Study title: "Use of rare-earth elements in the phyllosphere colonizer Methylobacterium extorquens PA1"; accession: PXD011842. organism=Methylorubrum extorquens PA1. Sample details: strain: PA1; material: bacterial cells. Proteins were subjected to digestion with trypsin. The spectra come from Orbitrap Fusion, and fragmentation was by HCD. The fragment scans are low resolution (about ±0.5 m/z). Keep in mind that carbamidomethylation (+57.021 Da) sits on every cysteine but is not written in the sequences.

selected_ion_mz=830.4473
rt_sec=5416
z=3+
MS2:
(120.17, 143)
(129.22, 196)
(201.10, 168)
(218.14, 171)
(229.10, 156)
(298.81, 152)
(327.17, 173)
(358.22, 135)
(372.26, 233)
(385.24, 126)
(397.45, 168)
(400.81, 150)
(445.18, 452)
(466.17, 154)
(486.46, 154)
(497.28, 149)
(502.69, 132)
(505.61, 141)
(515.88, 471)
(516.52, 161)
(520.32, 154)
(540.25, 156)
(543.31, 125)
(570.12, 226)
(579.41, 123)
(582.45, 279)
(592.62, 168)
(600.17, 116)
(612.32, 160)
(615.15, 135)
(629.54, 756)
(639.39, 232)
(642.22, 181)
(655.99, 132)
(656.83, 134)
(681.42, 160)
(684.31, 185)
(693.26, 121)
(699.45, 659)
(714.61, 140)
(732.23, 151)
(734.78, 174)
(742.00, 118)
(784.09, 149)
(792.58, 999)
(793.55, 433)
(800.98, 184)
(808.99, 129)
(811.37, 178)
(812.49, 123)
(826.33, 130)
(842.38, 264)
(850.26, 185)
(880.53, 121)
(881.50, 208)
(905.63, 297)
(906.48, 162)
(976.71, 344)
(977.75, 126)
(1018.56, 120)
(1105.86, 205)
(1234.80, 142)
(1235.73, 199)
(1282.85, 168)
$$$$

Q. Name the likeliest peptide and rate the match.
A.
  GKDVTVVGGGNTAVEEALYLANLAK 0.99

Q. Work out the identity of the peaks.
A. y2 at 218.14, y4 at 445.18, y5 at 516.52, y6 at 629.54, y7 at 792.58, y8 at 905.63, y9 at 976.71, y10 at 1105.86, y11 at 1234.80, b7 at 699.45, b12^2+ at 543.31, b15^2+ at 693.26, y1-18 at 129.22, b6-18 at 582.45, b7-18 at 681.42, b13-18^2+ at 570.12, b17-18^2+ at 784.09, a4 at 372.26, y2-17 or b4^2+ at 201.10, y7 iso1 at 793.55, y8 iso1 at 906.48, y9 iso1 at 977.75